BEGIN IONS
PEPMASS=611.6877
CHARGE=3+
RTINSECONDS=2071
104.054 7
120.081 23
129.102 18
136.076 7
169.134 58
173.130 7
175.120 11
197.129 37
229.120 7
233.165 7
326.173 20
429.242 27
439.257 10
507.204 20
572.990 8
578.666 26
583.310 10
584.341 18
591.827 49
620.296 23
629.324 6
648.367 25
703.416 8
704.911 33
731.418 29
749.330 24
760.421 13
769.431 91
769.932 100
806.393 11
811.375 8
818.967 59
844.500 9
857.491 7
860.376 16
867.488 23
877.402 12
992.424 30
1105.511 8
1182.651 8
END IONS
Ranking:
#1 VPVEILPIDLEHFRR (very strong)
PTMs: none
Molecular formula: C85H137N23O22
Theoretical neutral mass: 1832.0309 Da
Precursor error: +5.7 ppm
Bonds covered: 8 of 14
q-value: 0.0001
Source protein: DUF1638 domain-containing protein (SAMN02745219_01781, A0A1M6GPN2)
Location: 163-177
Neutral mass: 1832.041 Da
Order taken from the database: P7-D9, L10-R14
Assignments: y12 2+ iso1 = 769.93, y12 2+ = 769.43, y13 2+ = 818.97, a2 = 169.13, y9 2+ = 591.83, b2 = 197.13, y11 2+ = 704.91, y6 2+ = 429.24, y14 3+ = 578.67, y10 2+ = 648.37, F immonium = 120.08, y14 2+ = 867.49, int PVE = 326.17, y12-H2O 2+ = 760.42, y1 = 175.12, y9-NH3 2+ = 583.31, int PVEI = 439.26, y9 = 1182.65, int VE = 229.12

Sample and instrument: In terms of species, the sample is from Desulfofundulus sp. TPOSR. The sample: strain: TPOSR (DSM 110707); genome: GCF_011393055.1; material: cells; treatment: lactate (20 mM) as electron donor; time: mid-exponential phase. Digestion enzyme: trypsin. Mass spectrometer Orbitrap Exploris 480, fragmentation HCD.